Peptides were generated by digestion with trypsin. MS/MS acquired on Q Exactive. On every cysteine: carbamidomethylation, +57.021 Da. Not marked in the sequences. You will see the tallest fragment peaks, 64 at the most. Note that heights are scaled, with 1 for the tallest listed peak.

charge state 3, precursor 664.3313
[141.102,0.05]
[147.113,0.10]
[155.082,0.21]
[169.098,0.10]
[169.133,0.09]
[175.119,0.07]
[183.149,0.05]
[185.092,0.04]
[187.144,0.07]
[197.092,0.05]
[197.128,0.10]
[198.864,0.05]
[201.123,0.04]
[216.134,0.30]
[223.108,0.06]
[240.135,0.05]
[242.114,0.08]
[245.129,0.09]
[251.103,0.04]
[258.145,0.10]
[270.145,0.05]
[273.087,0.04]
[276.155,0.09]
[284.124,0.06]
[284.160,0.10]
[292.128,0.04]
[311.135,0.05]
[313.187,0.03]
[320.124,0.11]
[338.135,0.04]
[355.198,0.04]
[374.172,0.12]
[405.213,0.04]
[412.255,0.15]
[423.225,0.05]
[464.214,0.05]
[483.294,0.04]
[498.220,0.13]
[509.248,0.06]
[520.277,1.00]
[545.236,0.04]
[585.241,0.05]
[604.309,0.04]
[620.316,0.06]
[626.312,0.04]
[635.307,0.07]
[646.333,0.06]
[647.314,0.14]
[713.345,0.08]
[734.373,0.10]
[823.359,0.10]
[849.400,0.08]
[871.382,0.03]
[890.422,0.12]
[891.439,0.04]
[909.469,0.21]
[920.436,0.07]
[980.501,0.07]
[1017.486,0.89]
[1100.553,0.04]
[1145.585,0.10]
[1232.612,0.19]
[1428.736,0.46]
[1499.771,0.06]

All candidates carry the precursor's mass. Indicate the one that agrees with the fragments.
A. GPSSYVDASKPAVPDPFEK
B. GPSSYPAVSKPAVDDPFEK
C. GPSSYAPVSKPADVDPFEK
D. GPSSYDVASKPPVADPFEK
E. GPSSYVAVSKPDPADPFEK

Choice C (GPSSYAPVSKPADVDPFEK). The b and y ions that match come to 8 for A, 14 for B, 16 for C, 8 for D and 8 for E.

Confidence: confident
Fragment matches:
int(AP-CO) 141.102
y1 147.113
b2 155.082
int(AP) 169.098
int(PV-CO) 169.133
int(PS) 185.092
int(PV) 197.128
int(SK) 216.134
int(SY-CO) 223.108
b3 242.114
int(PF) 245.129
int(SY) 251.103
y2-H2O 258.145
y2 276.155
int(PAD) 284.124
int(PVS) 284.160
b4-H2O 311.135
int(SKP) 313.187
int(SSY-H2O) 320.124
int(SSY) 338.135
int(APVS) 355.198
int(PFE) 374.172
y3-H2O 405.213
int(PVSK) 412.255
y3 423.225
int(PADVD) 498.220
y9^2 509.248
y4 520.277
b6-H2O 545.236
y5 635.307
y6 734.373
y7 849.400
y8 920.436
y9 1017.486
y10 1145.585
y11 1232.612
y13 1428.736
y14 1499.771